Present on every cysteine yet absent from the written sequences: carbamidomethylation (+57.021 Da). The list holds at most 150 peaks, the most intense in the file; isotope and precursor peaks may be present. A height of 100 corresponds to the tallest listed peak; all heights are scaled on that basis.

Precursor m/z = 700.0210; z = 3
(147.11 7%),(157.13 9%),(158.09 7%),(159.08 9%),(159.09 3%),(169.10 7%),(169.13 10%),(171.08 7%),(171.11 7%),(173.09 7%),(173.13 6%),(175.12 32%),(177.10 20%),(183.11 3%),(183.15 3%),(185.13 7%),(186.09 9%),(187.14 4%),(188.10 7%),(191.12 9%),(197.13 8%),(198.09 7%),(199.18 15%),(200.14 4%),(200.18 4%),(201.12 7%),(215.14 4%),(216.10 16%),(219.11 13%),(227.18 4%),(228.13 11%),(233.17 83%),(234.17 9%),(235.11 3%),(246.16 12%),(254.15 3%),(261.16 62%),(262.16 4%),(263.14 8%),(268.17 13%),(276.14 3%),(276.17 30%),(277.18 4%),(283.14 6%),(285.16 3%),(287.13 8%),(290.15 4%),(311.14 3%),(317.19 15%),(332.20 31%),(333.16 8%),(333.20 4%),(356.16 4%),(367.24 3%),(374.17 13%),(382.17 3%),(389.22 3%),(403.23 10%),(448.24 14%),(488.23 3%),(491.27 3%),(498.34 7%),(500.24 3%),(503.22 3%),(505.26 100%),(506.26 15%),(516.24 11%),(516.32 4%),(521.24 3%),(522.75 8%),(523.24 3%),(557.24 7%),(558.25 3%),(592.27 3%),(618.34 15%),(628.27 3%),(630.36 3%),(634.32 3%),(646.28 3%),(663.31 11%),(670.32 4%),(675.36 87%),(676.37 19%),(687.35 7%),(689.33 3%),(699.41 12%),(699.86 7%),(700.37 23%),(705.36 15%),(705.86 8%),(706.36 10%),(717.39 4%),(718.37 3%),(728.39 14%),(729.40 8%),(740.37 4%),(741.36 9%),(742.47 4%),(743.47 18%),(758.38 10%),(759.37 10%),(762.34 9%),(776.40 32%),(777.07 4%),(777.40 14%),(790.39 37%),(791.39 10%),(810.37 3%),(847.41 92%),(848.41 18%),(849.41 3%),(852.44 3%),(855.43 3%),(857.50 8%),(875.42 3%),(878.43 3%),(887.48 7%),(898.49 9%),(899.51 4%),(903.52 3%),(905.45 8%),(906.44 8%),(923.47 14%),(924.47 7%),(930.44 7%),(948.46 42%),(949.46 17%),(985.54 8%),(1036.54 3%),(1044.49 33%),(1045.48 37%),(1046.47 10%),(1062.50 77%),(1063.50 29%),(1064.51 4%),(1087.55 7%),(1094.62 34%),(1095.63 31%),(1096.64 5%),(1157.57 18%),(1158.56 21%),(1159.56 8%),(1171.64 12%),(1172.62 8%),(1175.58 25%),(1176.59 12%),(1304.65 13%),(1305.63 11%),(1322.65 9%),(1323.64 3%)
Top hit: IFAASTNAFINTGDGLGMAAR (confidence 0.99)
Molecular formula: C91H144N26O29S; Matched intensity: 69%; Bonds covered: 17 of 20
Peak assignments: 175.12 is y1, 246.16 is y2, 317.19 is y3, 448.24 is y4, 505.26 is y5, 618.34 is y6, 675.36 is y7, 790.39 is y8, 847.41 is y9, 948.46 is y10, 1062.50 is y11, 1175.58 is y12, 1322.65 is y13, 261.16 is b2, 332.20 is b3, 403.23 is b4, 705.36 is b7, 776.40 is b8, 923.47 is b9, 1036.54 is b10, 158.09 is y1-NH3, 488.23 is y5-NH3, 930.44 is y10-H2O, 1044.49 is y11-H2O, 1045.48 is y11-NH3, 522.75 is y11-H2O(2+), 523.24 is y11-NH3(2+), 1157.57 is y12-H2O, 1158.56 is y12-NH3, 1304.65 is y13-H2O, 1305.63 is y13-NH3, 875.42 is y18-NH3(2+), 687.35 is b7-H2O, 758.38 is b8-H2O, 759.37 is b8-NH3, 905.45 is b9-H2O, 906.44 is b9-NH3, 233.17 is a2, 159.08 is AS internal, 171.11 is GL internal, 186.09 is NA internal, 188.10 is TN-CO internal, 191.12 is FA-CO internal, 198.09 is TN-H2O internal, 200.14 is IN-CO internal, 216.10 is TN internal, 219.11 is FA internal, 228.13 is IN internal, 287.13 is TNA internal, 290.15 is FAA internal, 333.16 is NAF internal, 374.17 is ASTN internal, 234.17 is a2+i, 262.16 is b2+i, 333.20 is b3+i, 506.26 is y5+i, 676.37 is y7+i, 706.36 is b7+i, 777.40 is b8+i, 791.39 is y8+i, 848.41 is y9+i, 849.41 is y9+2i, 924.47 is b9+i, 949.46 is y10+i, 1063.50 is y11+i, 1159.56 is y12-NH3+i, 1176.59 is y12+i

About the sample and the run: organism=Burkholderia sp. H5.7(2011). Recorded for this sample: strain: SRS-46; genome: SAMN08567954; material: cells; treatment: untreated (no uranium); dose: 0 µM uranium; time: 1 day; medium: 4 M medium with 0.04% yeast extract. The protease used was trypsin. Instrument used: Q Exactive.